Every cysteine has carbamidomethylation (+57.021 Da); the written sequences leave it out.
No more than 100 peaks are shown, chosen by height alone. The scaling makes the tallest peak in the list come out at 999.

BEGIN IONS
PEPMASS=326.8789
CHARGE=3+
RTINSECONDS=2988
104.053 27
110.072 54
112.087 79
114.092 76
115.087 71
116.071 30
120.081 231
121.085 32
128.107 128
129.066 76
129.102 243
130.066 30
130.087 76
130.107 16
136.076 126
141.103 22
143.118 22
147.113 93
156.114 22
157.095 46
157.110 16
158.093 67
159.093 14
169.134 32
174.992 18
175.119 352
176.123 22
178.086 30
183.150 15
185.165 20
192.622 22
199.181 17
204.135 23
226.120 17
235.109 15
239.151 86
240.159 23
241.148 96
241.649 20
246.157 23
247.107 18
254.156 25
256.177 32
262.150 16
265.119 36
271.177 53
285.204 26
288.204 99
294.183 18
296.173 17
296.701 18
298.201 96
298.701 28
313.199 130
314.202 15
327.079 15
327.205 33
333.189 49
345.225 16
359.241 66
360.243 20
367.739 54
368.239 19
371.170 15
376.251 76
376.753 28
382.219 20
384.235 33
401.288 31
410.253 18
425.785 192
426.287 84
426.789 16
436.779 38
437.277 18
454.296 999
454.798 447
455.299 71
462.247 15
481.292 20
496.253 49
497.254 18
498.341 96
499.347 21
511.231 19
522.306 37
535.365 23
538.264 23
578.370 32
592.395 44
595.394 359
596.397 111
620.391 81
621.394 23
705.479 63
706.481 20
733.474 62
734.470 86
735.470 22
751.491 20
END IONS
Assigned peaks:
175.119	y1 +R
288.204	y2 +L
401.288	y3 +I
498.341	y4 +P
595.394	y5 +P
298.201	y5^2
751.491	y6 +R
376.251	y6^2
425.785	y7^2 +V
454.296	y8^2 +G
129.066	b2 +AG
384.235	b4 +VR
192.622	b4^2
481.292	b5 +P
241.148	b5^2
157.110	y1-H2O
158.093	y1-NH3
271.177	y2-NH3
578.370	y5-NH3
734.470	y6-NH3
367.739	y6-NH3^2
256.177	int(VR)
313.199	int(GVR)
410.253	int(GVRP)
112.087	imm(R-NH3)
176.123	y1 M+1
241.649	b5^2 M+1
298.701	y5^2 M+1
314.202	int(GVR) M+1
368.239	y6-NH3^2 M+1
376.753	y6^2 M+1
426.287	y7^2 M+1
426.789	y7^2 M+2
454.798	y8^2 M+1
455.299	y8^2 M+2
499.347	y4 M+1
596.397	y5 M+1
735.470	y6-NH3 M+1
Peptide matches:
  AGVRPPILR	0.99
Mods: none | Matched intensity: 61% | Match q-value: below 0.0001 | Observed mass: 977.615 Da | Order not fixed by the main ion series: none

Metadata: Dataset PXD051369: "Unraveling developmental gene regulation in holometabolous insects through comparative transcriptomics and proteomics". The origin of the sample is Bombyx mori. Recorded for this sample: material: whole animal; time: pupa, day 3 post-pupation; stage: pupa. The sample was digested using trypsin. The fragmentation method was HCD, and the measurements were made on Orbitrap Exploris 480.